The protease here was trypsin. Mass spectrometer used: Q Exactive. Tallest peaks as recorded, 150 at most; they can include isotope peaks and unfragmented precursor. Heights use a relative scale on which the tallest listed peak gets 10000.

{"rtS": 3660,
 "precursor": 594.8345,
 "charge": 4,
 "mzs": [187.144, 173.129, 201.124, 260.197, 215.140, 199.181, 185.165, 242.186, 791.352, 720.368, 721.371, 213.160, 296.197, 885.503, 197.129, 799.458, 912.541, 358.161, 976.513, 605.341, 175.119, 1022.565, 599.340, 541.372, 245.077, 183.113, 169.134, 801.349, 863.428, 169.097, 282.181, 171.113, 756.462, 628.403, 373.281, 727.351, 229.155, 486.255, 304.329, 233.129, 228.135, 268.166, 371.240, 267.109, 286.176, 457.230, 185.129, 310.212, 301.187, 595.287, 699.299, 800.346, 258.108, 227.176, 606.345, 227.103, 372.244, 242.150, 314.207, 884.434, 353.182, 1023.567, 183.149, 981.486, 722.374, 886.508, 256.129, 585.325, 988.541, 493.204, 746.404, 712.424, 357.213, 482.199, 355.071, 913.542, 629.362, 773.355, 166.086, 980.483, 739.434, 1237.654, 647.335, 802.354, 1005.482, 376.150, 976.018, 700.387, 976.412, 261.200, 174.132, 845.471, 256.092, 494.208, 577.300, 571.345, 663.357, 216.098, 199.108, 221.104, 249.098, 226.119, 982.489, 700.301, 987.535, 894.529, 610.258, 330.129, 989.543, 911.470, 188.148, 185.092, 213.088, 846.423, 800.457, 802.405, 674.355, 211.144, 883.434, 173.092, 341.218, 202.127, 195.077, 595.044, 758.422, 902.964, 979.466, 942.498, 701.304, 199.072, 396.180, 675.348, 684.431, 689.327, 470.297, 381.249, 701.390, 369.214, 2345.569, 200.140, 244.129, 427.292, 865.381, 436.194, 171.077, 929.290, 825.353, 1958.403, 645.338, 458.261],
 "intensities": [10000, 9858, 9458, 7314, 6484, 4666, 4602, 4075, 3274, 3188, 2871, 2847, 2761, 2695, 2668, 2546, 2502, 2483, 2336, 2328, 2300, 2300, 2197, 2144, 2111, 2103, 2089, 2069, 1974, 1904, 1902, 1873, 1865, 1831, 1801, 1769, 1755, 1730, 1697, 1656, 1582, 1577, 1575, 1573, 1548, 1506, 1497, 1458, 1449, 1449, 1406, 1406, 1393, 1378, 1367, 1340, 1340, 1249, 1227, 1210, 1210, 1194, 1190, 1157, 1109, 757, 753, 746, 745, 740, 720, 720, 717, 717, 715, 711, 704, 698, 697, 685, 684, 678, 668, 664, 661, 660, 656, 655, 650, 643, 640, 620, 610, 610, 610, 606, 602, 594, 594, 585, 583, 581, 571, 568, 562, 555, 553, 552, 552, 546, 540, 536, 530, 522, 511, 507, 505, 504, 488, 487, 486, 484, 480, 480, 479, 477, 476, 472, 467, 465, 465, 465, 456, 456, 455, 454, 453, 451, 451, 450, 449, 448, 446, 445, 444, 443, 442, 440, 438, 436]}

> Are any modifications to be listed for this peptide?
No, nothing to report.

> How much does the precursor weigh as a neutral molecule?
The m/z less the proton mass (1.00728), all multiplied by 4, is 2375.309 Da.

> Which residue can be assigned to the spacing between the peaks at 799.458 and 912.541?
Spacing 113.083 -> leucine or isoleucine (L/I), residue mass 113.084.

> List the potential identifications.
VTILKDELVQSQHEQSPAIIK (0.99)

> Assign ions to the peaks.
a2 173.129; a2 13C 174.132; b2-18 183.113; y3^2+ 187.144; b2 201.124; b2 13C 202.127; y2-18 242.186; int(SPA) 256.129; y2 260.197; y2 13C 261.200; int(PAI) 282.181; b3-18 296.197; b3 314.207; int(LVQ) 341.218; int(LKD) 357.213; int(DEL) 358.161; int(SPAI) 369.214; y3 373.281; b4 427.292; int(DELV) 457.230; int(ILKD) 470.297; int(SQHE) 482.199; int(LKDE) 486.255; y5 541.372; b11-17^2+ 605.341; y6 628.403; y12-18^2+ 674.355; y7-17 739.434; y7 756.462; b7 799.458; b7 13C 800.457; y8 885.503; y8 13C 886.508; b8-18 894.529; y16-17^2+ 902.964; y16^2+ 911.470; b8 912.541; b8 13C 913.542; y9 1022.565; y9 13C 1023.567; y11 1237.654

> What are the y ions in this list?
y2, y3, y5, y6, y7, y8, y9, y11 and y16.

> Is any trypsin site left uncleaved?
The count is 1, after K5.

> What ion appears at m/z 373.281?
Peak at m/z 373.281, assigned y3: the last 3 residues (IIK), charge 1+.